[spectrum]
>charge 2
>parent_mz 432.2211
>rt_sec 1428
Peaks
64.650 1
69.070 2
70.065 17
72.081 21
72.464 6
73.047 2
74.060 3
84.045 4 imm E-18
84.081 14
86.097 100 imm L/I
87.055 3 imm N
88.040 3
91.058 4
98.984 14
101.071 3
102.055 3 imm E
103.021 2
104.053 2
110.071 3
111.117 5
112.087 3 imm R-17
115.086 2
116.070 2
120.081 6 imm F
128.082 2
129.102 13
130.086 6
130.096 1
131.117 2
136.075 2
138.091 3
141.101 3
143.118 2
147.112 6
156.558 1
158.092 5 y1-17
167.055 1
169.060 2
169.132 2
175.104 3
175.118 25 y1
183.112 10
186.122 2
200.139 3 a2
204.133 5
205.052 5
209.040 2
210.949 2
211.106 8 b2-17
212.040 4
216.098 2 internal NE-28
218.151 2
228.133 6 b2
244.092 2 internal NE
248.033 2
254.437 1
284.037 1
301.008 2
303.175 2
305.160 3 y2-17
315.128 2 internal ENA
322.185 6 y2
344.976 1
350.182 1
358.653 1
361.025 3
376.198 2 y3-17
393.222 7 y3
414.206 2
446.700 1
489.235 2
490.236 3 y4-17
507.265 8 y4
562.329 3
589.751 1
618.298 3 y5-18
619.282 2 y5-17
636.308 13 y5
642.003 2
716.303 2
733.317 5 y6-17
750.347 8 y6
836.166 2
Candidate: LNENAFR
Confidence: 0.99
Calculated mass: 862.4297 Da | Intensity explained: 51% | Species: Nitrospira moscoviensis | Observed mass: 862.428 Da

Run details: Biological source: Nitrospira moscoviensis. Experimental condition: run type: fraction series; strain: M-1; genome: NZ_CP011801.1; material: cells; medium: NOB mineral salts medium with nitrite; setting: membrane bioreactor, steady state; extract: soluble protein fraction, high pH reversed-phase fractionated; fraction: high pH fraction 2. The peptides result from digestion with trypsin. Source instrument: Q Exactive.